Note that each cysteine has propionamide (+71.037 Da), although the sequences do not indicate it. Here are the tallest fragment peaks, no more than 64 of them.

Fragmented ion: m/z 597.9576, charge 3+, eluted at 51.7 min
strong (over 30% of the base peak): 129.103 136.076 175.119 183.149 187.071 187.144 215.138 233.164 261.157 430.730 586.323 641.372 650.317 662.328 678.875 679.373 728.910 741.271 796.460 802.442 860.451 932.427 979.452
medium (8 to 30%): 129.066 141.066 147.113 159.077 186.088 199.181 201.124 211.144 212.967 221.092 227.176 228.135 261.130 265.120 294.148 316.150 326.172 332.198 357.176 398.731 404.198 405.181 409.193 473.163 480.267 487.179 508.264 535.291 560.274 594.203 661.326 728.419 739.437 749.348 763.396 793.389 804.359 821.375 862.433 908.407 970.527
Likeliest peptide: IFAQDGDGQPIDIQM[Oxidation]K
Probability correct: 99%
Modified residues: oxidation on M15
Calculated monoisotopic mass: 1790.8509 Da
Protein match: Filamin B (FLNB, E1BKX7)
Protein positions: 682-697
Organism: Bos taurus
Observed mass: 1790.851 Da
Order taken from the database: I1-F2, Q4-G8, I13-Q14
Matched peaks: y1-H2O at 129.103 | y1 at 147.113 | a2 at 233.164 | b2 at 261.157 | y2 at 294.148 | internal PID at 326.172 | b3 at 332.198 | internal DIQ at 357.176 | y7-CH4SO^2 at 398.731 | y3-H2O at 404.198 | y3-NH3 at 405.181 | y7^2 at 430.730 | y4 at 535.291 | y5-CH4SO at 586.323 | y5 at 650.317 | y6 at 763.396 | y7-CH4SO at 796.460 | b8 at 804.359 | y7 at 860.451

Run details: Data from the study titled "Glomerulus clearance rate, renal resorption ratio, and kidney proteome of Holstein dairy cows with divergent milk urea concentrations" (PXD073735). The sample material stems from Bos taurus. Sample details: strain: German Holstein; material: kidney cortex and medulla; medium: total mixed ration, 15% crude protein. The digesting enzyme was trypsin. Acquisition was done on Q Exactive HF.